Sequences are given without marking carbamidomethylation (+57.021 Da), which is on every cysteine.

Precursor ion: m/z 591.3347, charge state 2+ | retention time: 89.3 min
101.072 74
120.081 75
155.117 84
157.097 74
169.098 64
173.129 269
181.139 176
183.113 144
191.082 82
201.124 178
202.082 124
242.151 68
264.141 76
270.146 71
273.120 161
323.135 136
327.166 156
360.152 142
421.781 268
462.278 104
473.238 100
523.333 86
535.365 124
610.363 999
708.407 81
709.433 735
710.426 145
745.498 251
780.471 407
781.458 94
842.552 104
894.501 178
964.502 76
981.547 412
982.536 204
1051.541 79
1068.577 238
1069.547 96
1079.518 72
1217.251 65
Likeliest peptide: LSSNAVSQITR(+6)
Estimated probability: 0.99
Mods: a heavy SILAC label on R11
Precursor mass error: +3.5 ppm
Backbone bonds with an ion: 7 of 10
Protein: ATP-dependent RNA helicase DDX50 (DDX50, Q9BQ39)
Residues: 612-622
Observed mass: 1180.655 Da
Residues the ladder does not order: S3-N4, Q8-T10
Peak annotations: y1 181.14 | y4 523.33 | y5 610.36 | y6 709.43 | y7 780.47 | y9 981.55 | y10 1068.58 | b2 201.12 | b5 473.24 | y10-17 1051.54 | b2-18 183.11 | b3-18 270.15 | a2 173.13 | int. SN 202.08 | int. QI 242.15 | int. SNA 273.12 | int. SSNA 360.15 | immonium Q 101.07

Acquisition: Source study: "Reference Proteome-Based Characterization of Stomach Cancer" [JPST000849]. Biological source: Homo sapiens. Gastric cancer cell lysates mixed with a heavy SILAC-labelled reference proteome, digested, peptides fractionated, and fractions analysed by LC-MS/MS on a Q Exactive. Sample conditions: strain: SNU-5; material: cells; health: stomach cancer; fraction: fraction 7. Digestion protease: trypsin. Note that the data were acquired on Q Exactive with HCD fragmentation.